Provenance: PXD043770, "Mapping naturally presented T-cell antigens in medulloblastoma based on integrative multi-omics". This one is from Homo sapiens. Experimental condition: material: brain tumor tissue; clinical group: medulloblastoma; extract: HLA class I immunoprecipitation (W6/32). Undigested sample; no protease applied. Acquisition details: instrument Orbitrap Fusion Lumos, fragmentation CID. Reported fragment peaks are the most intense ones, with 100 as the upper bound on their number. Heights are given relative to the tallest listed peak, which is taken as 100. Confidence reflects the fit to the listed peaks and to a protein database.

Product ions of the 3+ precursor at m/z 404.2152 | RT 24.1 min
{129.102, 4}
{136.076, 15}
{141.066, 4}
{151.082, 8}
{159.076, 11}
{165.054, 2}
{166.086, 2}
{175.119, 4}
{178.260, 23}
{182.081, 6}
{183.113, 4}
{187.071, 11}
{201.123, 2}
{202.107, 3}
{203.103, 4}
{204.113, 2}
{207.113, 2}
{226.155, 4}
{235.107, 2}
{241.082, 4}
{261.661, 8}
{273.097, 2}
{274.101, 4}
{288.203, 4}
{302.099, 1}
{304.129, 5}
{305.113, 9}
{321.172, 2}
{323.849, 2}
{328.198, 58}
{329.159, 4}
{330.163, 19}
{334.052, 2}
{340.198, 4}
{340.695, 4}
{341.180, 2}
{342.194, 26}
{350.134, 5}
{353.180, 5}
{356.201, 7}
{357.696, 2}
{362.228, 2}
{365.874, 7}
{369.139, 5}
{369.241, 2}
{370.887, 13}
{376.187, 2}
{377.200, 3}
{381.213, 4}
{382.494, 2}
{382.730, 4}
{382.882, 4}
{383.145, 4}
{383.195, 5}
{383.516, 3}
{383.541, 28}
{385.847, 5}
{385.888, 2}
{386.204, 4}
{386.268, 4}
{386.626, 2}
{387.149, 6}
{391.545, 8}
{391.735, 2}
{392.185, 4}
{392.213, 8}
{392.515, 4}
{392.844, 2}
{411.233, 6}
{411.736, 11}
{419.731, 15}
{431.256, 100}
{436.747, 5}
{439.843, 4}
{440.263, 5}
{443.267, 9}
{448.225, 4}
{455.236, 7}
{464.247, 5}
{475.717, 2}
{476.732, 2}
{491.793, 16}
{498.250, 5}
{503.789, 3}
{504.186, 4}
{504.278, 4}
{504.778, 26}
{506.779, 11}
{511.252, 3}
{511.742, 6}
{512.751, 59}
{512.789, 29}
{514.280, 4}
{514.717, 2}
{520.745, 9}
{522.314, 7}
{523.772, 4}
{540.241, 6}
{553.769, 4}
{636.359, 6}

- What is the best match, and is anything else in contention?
  1) DAYPKNPHLR [confident]

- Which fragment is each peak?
  Y immonium	136.076
a2	159.076
y1	175.119
b2	187.071
y4(2+)	261.661
y2	288.203
PKN internal	340.198
y8(3+)	342.194
b3	350.134
y9(3+)	365.874
y6(2+)	382.730
y7(2+)	431.256
y8-NH3(2+)	504.278
y8(2+)	512.789
y4	522.314
y5	636.359